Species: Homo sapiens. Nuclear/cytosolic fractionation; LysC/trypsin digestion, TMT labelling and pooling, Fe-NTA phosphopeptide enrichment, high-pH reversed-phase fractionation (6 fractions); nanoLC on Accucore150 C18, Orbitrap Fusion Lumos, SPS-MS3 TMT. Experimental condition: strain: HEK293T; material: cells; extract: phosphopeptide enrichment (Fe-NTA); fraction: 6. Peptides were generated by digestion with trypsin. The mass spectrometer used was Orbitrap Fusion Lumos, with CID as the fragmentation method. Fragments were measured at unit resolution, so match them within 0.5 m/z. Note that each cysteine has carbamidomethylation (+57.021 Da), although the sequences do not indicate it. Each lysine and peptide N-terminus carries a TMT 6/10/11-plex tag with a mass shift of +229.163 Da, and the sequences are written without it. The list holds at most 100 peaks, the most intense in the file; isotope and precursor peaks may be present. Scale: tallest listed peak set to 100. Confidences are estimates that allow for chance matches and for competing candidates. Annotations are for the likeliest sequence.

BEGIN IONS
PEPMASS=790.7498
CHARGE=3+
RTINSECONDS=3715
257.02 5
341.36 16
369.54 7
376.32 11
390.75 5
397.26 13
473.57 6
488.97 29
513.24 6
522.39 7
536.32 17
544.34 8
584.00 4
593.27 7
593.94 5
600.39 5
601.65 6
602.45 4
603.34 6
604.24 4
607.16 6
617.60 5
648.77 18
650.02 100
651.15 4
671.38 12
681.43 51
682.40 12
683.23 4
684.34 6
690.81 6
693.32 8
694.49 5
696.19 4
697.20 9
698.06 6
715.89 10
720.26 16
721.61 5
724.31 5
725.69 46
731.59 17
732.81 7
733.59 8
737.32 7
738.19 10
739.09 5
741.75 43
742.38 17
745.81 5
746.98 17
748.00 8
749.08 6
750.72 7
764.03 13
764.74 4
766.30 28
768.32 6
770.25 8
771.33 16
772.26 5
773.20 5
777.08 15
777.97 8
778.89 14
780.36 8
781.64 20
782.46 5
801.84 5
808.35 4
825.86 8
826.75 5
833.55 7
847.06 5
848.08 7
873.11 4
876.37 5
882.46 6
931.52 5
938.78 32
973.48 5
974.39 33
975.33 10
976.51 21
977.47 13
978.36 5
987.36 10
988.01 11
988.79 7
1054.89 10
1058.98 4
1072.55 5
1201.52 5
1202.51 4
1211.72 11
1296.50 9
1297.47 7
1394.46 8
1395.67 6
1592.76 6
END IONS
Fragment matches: y1 +K (376.32) | y2 +H (513.24) | y4 +PA (681.43) | y4²⁺ (341.36) | y5 +V (780.36) | y7 +PV (976.51) | y7²⁺ (488.97) | y10²⁺ +PPQ (650.02) | y11²⁺ +S[+79.9663] (733.59) | y14²⁺ +AGG (825.86) | y15²⁺ +L (882.46) | y17²⁺ +PL (988.01) | b1 +S[+79.9663] (397.26) | b3 +PL (607.16) | b4 +L (720.26) | b8 (1072.55) | b11 +PPQ (1394.46) | y11-H3PO4²⁺ (684.34) | y13-H3PO4²⁺ (741.75) | y14-H3PO4²⁺ (777.08) | y15-H3PO4²⁺ (833.55) | b5-H3PO4 (693.32) | b8-H3PO4 (974.39) | b9-H3PO4²⁺ (536.32) | b11-H3PO4 (1296.50) | b11-H3PO4²⁺ (648.77) | y16²⁺ or y17-H3PO4²⁺ (938.78) | y4 13C (682.40) | b8-H3PO4 13C (975.33) | y7 13C (977.47) | b11-H3PO4 13C (1297.47)
Likeliest peptide: S[+79.9663]PLLAGGS[+79.9663]PPQPVVPAHK
Posterior probability: 0.99
Modifications: phosphorylation on S1 and phosphorylation on S8
Formula: C96[13C]8H172N24[15N]2O32P2
Monoisotopic mass: 2369.2315 Da
From protein: Nucleoporin NUP35 (NUP35, Q8NFH5)
Position in protein: 66-83
Organism: Homo sapiens